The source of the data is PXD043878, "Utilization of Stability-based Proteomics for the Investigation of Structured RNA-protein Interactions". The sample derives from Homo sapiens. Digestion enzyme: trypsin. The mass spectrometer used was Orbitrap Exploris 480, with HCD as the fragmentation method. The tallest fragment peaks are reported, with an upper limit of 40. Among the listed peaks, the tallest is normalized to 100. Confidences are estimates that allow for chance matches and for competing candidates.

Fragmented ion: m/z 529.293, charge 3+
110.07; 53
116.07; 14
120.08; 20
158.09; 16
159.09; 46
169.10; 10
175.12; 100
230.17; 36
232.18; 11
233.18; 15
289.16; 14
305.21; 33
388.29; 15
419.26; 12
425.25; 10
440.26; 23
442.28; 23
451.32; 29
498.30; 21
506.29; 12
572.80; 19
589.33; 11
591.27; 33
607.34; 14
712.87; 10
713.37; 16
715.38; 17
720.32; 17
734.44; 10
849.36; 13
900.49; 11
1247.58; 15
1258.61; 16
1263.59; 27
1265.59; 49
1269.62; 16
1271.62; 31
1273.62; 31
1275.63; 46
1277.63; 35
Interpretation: (+304.21)-K(+304.21)EEC(+45.99)PAVR (99%)
Cleavages seen: 5 of 7
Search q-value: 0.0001
Protein: Protein disulfide-isomerase (P4HB, P07237)
Species: Homo sapiens
Observed mass: 1584.857 Da
Order not shown by the fragments: P5-V7
Ion assignments: y1 (175.12), y4 (442.28), y5 (591.27), y6 (720.32), y7 (849.36), b3^2 (498.30), b4^2 (572.80), y1-NH3 (158.09), y4-NH3 (425.25), intact tag (305.21)